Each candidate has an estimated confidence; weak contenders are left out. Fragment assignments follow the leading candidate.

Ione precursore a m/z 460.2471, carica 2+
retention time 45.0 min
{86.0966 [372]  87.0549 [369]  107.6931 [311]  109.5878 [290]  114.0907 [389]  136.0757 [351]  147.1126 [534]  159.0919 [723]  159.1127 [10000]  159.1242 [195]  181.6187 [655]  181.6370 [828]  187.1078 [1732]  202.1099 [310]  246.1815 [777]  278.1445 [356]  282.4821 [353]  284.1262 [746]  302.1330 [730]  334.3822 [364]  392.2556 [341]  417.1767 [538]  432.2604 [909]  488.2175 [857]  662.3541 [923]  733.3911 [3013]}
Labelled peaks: 147.1126 is y1, 246.1815 is y2, 432.2604 is y3, 662.3541 is y5, 733.3911 is y6, 187.1078 is b2, 159.1127 is a2, 284.1262 is ATE-H2O internal, 302.1330 is ATE internal, 417.1767 is TEW internal, 488.2175 is ATEW internal, 159.0919 is W immonium
Proposed sequence: SVATEWVK - secure
Modified residues: none
Chemical formula: C42H66N10O13
Precursor error: -1.6 ppm
Backbone bonds with an ion: 5 of 7
Neutral mass: 918.480 Da
Termini: one end was not made by the enzyme
Order not shown by the fragments: S1-V2, T4-E5

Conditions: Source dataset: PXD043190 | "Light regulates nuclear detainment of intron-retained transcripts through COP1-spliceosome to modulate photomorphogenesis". This one is from Arabidopsis thaliana. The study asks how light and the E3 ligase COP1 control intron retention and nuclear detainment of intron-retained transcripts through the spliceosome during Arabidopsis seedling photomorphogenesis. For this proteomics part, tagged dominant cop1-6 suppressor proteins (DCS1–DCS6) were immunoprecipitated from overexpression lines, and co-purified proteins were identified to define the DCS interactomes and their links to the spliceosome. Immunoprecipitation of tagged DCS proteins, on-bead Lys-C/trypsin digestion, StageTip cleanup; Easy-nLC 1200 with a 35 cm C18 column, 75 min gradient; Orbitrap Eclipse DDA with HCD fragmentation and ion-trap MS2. Protein cleavage by trypsin. Tandem mass spectra were obtained by HCD.